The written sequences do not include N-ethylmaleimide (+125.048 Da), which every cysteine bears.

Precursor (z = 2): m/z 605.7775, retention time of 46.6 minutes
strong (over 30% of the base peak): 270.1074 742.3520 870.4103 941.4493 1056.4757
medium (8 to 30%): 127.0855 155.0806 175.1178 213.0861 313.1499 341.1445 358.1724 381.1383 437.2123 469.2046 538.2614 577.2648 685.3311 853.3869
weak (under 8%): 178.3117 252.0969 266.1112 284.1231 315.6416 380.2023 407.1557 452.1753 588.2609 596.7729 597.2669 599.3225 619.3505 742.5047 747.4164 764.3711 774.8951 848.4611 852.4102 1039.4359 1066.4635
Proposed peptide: GPDAQGFTFDR
Confidence: high
Modifications: none | Error: -0.8 ppm | Share of listed intensity explained: 87% | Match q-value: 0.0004 | Order not fixed by the main ion series: F9-D10
Matched peaks: 127.0855 is a2 | 155.0806 is b2 | 175.1178 is y1 | 213.0861 is internal PD | 252.0969 is b3-H2O | 270.1074 is b3 | 284.1231 is internal PDA | 313.1499 is a4 | 341.1445 is b4 | 437.2123 is y3 | 452.1753 is b5-NH3 | 469.2046 is b5 | 538.2614 is y4 | 577.2648 is y10^2+ | 596.7729 is prec-H2O^2+ | 597.2669 is prec-NH3^2+ | 685.3311 is y5 | 742.3520 is y6 | 852.4102 is y7-H2O | 853.3869 is y7-NH3 | 870.4103 is y7 | 941.4493 is y8 | 1039.4359 is y9-NH3 | 1056.4757 is y9

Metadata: The study covers Yarrowia lipolytica and Rhodotorula toruloides. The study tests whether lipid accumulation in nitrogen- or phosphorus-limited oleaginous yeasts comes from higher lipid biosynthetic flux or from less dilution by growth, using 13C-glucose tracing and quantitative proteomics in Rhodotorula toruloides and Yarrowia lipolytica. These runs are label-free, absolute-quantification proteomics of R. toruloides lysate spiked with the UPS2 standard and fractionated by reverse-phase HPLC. Sample conditions: strain: IFO0880; material: cells; method: label-free data-dependent acquisition, Orbitrap Fusion Lumos. Proteolysis was carried out with trypsin. MS/MS fragmentation: HCD.